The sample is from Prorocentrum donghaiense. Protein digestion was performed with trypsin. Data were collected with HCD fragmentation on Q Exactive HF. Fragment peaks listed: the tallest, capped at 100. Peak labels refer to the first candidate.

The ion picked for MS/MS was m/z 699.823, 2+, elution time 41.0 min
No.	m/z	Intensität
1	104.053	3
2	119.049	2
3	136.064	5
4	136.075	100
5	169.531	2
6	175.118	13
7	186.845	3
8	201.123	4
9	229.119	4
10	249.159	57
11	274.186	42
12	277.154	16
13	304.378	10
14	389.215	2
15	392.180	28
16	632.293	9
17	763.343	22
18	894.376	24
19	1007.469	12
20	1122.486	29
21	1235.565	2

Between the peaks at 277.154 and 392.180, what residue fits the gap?
The spacing comes out at 115.026. That corresponds to aspartate (D), residue mass 115.027.

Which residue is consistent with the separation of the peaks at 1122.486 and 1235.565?
gap=113.079; residue=leucine or isoleucine (L/I); residue mass=113.084

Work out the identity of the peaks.
175.118 [y1 +R], 274.186 [y2 +V], 389.215 [y3 +D], 632.293 [y5 +NE], 763.343 [y6 +M], 894.376 [y7 +M], 1007.469 [y8 +L], 1122.486 [y9 +D], 1235.565 [y10 +L], 277.154 [b2 +YL], 392.180 [b3 +D], 249.159 [a2], 201.123 [internal LD-CO], 229.119 [internal LD], 104.053 [Imm-M], 136.075 [Imm-Y]

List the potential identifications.
#1 YLDLMMNEDVR, probability 0.99

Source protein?
Lysine--tRNA ligase (PCOR1329_LOCUS82900, A0ABN9Y6C6, Prorocentrum cordatum), residues 210 to 220.